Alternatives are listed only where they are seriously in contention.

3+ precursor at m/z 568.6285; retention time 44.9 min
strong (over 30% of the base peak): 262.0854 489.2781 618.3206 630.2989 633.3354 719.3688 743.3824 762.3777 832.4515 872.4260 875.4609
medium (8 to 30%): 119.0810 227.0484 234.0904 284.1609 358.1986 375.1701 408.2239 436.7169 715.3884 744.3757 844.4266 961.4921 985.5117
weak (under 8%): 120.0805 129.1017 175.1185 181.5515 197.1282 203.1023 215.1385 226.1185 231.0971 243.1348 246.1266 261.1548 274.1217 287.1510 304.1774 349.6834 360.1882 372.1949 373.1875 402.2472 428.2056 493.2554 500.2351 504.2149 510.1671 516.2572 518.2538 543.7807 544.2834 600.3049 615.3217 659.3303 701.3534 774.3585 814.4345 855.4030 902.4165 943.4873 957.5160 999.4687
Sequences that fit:
1) FRPDNLEITESNIR 0.99
Modifications: none
Chemical formula: C73H118N22O25
Calculated mass: 1702.8638 Da
Share of listed intensity explained: 55%
Observed mass: 1702.864 Da
Assigned peaks: immonium F 120.0805, y1 175.1185, internal IT-H2O 197.1282, internal TE-CO 203.1023, internal IT 215.1385, internal TE 231.0971, internal LE 243.1348, b2-NH3 287.1510, b2 304.1774, y6++ 360.1882, b6++ 372.1949, y3 402.2472, b7-NH3++ 428.2056, b7++ 436.7169, y4 489.2781, b8++ 493.2554, b4 516.2572, b9++ 543.7807, b9++ M+1 544.2834, y5-H2O 600.3049, y5 618.3206, b5 630.2989, y6-H2O 701.3534, a6 715.3884, y6 719.3688, b6 743.3824, y7-H2O 814.4345, y7 832.4515, a7 844.4266, b7-NH3 855.4030, b7 872.4260, y8-H2O 943.4873, a8 957.5160, y8 961.4921, b8 985.5117

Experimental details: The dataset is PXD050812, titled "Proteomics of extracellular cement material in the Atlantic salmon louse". Sample from Lepeophtheirus salmonis. Sample conditions: material: cement (egg string material); time: adult female; extract: SDS-PAGE gel band at 100 kDa. The proteins were cleaved with trypsin. Acquisition details: instrument Orbitrap Eclipse, fragmentation HCD.